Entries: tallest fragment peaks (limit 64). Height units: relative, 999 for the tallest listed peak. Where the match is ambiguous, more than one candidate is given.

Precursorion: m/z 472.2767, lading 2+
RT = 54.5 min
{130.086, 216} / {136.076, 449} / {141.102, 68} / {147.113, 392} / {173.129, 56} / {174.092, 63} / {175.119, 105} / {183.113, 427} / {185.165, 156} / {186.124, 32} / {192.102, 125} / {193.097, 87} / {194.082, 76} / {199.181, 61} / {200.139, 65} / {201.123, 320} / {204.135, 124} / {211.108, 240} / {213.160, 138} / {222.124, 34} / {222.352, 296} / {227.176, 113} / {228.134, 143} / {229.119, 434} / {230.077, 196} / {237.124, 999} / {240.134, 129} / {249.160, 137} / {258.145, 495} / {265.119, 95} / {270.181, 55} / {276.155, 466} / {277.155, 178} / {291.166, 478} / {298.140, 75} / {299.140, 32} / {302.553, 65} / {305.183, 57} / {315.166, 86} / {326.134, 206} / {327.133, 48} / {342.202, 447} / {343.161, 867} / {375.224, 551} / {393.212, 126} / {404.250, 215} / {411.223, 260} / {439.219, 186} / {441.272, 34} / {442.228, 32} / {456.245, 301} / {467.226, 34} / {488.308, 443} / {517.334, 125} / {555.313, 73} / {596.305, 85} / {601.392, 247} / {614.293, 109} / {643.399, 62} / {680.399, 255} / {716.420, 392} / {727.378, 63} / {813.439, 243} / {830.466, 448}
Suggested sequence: LNDLLVEK
P(correct): 99%
Modified residues: none
Molecular formula: C42H74N10O14
Share of listed intensity explained: 58%
Cleavages seen: 7 of 7
Neutral mass: 942.539 Da
Residues whose order the peaks leave open: none
Peak assignments: 343.161 b3, 375.224 y3, 258.145 y2-18, 276.155 y2, 830.466 y7, 342.202 internal DLL, 488.308 y4, 229.119 internal DL, 147.113 y1, 716.420 y6, 201.123 internal DL-28, 456.245 b4, 601.392 y5, 813.439 y7-17, 211.108 b2-17, 130.086 y1-17, 326.134 b3-17, 230.077 internal ND, 439.219 b4-17, 185.165 internal LV-28, 228.134 b2, 213.160 internal LV, 227.176 internal LL, 315.166 a3, 200.139 a2, 199.181 internal LL-28, 441.272 internal DLLV

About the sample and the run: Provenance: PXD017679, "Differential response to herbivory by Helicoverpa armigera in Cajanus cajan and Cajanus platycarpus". The specimen is from Cajanus cajan. Conditions of this sample: material: leaf. Protein cleavage by trypsin. Instrument: Q Exactive HF.